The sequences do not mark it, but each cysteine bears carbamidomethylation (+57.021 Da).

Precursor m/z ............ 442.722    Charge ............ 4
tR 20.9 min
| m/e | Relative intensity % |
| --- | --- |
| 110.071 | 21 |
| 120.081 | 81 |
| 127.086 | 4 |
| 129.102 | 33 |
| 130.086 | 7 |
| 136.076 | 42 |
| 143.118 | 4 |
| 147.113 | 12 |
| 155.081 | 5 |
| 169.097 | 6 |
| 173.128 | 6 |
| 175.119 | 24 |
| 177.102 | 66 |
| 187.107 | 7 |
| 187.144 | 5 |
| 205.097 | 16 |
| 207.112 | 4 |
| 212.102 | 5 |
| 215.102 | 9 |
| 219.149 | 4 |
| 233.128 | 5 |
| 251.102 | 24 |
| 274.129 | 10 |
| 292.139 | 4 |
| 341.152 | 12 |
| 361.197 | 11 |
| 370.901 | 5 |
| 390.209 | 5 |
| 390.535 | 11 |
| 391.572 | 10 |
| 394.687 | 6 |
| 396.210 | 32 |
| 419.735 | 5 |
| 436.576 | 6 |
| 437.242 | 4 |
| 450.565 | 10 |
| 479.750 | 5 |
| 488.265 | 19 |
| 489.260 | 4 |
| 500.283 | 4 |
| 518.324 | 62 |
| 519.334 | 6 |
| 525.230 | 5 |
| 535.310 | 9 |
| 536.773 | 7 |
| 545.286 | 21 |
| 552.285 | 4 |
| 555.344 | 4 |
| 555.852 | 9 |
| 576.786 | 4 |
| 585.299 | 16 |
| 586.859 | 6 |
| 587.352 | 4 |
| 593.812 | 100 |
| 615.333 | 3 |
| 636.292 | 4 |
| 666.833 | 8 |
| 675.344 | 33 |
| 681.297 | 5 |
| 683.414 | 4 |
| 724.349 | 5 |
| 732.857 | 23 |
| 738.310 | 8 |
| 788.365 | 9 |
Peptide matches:
  GFVDYPNHQEHLRR (very high, 99%)
Mods: none
Molecular formula: C78H114N26O22
Calculated monoisotopic mass: 1766.8601 Da
Cleavages seen: 8 of 13
Order not shown by the fragments: G1-F2, Q9-R13
Matched peaks:
- y_9 2+, 593.812
- immonium F, 120.081
- a_2, 177.102
- immonium Y, 136.076
- y_10 2+, 675.344
- y_9 3+, 396.210
- y_1, 175.119
- y_11 2+, 732.857
- y_8 2+, 545.286
- immonium H, 110.071
- y_7 2+, 488.265
- y_9-NH3 2+, 585.299
- b_2, 205.097
- y_10 3+, 450.565
- internal VD, 215.102
- y_10-NH3 2+, 666.833
- y_8-NH3 2+, 536.773
- internal VD-CO, 187.107
- y_11-NH3 2+, 724.349
- internal FVDY, 525.230
- y_6 2+, 419.735
- internal PN, 212.102
- y_7-NH3 2+, 479.750

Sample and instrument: Sample conditions: run type: standard. The peptide ions were fragmented by HCD. Source: synthetic peptides.